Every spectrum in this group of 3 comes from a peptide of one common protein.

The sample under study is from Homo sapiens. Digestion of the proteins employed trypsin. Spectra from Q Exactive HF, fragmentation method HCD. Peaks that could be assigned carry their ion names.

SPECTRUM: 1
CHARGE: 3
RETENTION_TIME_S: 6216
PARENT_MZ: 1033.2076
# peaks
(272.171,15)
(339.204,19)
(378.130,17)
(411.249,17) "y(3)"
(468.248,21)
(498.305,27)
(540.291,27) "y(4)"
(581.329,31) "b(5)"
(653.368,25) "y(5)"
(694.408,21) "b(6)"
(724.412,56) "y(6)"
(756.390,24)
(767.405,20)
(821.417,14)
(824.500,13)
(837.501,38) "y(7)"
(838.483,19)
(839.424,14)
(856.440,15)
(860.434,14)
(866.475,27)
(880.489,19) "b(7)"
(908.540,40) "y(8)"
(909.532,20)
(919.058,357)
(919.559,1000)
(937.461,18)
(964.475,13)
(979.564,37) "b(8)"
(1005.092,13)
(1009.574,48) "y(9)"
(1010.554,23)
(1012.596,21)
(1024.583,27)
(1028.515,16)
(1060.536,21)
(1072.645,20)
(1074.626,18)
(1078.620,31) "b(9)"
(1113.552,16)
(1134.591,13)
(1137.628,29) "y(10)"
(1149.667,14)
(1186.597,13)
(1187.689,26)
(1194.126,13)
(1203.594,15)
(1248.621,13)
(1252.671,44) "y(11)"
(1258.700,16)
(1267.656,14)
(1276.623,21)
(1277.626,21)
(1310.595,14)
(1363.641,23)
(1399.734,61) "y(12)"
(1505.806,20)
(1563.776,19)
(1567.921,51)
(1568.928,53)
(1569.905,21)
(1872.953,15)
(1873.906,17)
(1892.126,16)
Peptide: LPLQELWVVFDDSGVFDQTALAIEHVR, very strong, 99%

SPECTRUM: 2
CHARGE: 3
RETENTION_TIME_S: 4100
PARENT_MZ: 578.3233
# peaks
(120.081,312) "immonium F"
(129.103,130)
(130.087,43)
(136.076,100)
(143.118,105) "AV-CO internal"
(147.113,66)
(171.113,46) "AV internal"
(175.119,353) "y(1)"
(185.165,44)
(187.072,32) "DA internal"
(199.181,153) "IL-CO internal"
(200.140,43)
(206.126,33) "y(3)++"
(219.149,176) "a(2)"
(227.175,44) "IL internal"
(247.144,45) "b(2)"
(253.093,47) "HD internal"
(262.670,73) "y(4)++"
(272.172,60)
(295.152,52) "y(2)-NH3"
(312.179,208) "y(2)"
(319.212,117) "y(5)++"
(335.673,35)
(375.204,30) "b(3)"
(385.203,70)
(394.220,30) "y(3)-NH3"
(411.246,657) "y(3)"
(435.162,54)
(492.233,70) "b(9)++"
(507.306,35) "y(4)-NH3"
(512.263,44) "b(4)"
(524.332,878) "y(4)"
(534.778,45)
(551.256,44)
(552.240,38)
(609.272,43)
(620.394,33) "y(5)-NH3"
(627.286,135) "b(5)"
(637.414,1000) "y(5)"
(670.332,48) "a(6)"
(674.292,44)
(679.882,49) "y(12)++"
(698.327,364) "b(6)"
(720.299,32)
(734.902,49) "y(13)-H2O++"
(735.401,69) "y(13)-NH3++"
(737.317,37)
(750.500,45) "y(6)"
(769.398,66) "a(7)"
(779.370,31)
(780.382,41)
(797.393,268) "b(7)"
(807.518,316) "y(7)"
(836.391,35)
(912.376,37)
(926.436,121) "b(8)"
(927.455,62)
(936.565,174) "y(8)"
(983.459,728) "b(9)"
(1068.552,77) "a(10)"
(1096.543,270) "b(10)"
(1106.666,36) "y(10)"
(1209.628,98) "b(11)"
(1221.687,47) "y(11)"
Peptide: FVQHDAVEGILIVHR, very strong, 99%

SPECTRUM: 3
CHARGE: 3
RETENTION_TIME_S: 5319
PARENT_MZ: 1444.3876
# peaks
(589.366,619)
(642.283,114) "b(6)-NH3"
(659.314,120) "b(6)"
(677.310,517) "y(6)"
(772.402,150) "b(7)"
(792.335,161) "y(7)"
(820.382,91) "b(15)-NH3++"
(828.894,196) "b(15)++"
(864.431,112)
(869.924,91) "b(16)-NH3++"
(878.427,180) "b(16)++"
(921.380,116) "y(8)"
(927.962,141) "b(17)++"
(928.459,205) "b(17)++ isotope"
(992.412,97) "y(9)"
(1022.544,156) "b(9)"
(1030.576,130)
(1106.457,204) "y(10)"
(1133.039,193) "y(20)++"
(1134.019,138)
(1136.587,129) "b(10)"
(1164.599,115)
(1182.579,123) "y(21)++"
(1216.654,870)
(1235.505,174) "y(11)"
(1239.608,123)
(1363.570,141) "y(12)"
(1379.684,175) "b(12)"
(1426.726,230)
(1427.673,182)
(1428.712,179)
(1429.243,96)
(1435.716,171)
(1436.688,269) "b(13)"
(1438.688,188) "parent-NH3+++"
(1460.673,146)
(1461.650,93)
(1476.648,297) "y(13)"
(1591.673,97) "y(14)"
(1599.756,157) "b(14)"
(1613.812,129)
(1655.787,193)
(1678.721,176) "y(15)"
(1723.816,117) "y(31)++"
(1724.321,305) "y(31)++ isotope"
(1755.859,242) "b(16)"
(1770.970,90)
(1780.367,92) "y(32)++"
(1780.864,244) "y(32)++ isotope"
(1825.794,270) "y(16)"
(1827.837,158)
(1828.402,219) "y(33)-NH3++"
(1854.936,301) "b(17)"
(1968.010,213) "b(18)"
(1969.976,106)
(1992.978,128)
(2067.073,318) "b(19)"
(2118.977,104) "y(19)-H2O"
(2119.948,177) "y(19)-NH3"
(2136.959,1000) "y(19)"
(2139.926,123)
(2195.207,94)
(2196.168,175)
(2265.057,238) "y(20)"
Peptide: ISMVNNIIHNNEGYGVVLVKPTIFSDLQENAEDGTEENK, very strong, 99%

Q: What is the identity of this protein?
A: SHC SH2 domain-binding protein 1 (SHCBP1, Q8NEM2).

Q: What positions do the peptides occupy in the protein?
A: LPLQELWVVFDDSGVFDQTALAIEHVR (173-199), FVQHDAVEGILIVHR (438-452), ISMVNNIIHNNEGYGVVLVKPTIFSDLQENAEDGTEENK (529-567).

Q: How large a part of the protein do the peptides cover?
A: 12% of the sequence (81 out of 672 residues).